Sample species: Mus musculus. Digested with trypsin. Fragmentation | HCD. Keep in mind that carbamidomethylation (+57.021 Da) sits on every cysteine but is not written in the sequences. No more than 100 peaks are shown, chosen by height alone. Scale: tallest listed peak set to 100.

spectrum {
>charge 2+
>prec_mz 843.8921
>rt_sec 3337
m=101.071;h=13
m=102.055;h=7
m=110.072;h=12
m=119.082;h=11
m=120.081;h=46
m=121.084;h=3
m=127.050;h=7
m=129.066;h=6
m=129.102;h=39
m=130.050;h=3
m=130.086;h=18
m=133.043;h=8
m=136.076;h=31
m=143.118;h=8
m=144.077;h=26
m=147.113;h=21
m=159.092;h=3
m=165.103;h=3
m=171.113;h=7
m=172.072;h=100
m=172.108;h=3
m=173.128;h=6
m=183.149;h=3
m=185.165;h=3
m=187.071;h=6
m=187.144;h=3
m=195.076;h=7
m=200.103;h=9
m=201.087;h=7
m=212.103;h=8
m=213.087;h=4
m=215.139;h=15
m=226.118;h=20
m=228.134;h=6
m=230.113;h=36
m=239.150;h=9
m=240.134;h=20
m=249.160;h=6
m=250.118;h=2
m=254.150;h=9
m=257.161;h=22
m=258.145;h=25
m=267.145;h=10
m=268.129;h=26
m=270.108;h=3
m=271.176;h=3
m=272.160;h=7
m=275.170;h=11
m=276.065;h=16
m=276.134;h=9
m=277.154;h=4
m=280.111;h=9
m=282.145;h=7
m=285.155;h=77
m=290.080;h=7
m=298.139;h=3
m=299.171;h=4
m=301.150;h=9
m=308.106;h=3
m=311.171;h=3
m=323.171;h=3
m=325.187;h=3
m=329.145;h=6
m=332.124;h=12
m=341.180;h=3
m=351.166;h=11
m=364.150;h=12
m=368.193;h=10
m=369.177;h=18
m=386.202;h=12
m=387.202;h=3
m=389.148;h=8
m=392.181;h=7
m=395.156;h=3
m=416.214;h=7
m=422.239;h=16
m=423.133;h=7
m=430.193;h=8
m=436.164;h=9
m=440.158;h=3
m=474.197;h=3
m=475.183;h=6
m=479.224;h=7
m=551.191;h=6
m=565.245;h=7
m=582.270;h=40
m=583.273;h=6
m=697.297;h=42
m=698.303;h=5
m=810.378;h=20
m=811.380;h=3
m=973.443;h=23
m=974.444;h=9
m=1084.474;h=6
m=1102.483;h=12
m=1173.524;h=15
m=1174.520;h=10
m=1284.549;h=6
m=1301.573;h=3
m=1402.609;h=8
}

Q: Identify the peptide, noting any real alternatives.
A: NGITQAEYIDCFQK
P(correct): 99%

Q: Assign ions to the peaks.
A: y(1) (147.113); y(2) (275.170); y(3) (422.239); y(4) (582.270); y(5) (697.297); y(6) (810.378); y(7) (973.443); y(8) (1102.483); y(9) (1173.524); y(10) (1301.573); b(2) (172.072); b(3) (285.155); b(4) (386.202); y(1)-H2O (129.102); y(1)-NH3 (130.086); y(2)-NH3 (258.145); y(4)-NH3 (565.245); y(8)-H2O (1084.474); y(10)-NH3 (1284.549); b(3)-H2O (267.145); b(3)-NH3 (268.129); b(4)-H2O (368.193); b(4)-NH3 (369.177); a(2) (144.077); a(3) (257.161); int(GI-CO) (143.118); int(GI) (171.113); int(QA-CO) (172.108); int(IT-CO) (187.144); int(QA) (200.103); int(AE) (201.087); int(TQ-H2O) (212.103); int(IT) (215.139); int(TQ) (230.113); int(YI-CO) (249.160); int(GIT-H2O) (254.150); int(GIT) (272.160); int(DC) (276.065); int(FQ) (276.134); int(YI) (277.154); int(CF-CO) (280.111); int(TQA) (301.150); int(CF) (308.106); int(QAE) (329.145); int(AEY) (364.150); int(IDC) (389.148); int(YID) (392.181); int(DCF) (423.133); int(TQAE) (430.193); int(CFQ) (436.164); int(DCFQ) (551.191); Q immonium (101.071); E immonium (102.055); F immonium (120.081); C(cam) immonium (133.043); Y immonium (136.076); F immonium isotope (121.084); y(4) isotope (583.273); y(5) isotope (698.303); y(6) isotope (811.380); y(7) isotope (974.444); y(9) isotope (1174.520)

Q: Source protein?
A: Epidermal growth factor receptor kinase substrate 8-like protein 3 (Eps8l3, Q91WL0), residues 286 to 299.

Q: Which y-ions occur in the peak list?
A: y1, y2, y3, y4, y5, y6, y7, y8, y9 and y10.

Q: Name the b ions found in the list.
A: b2, b3 and b4.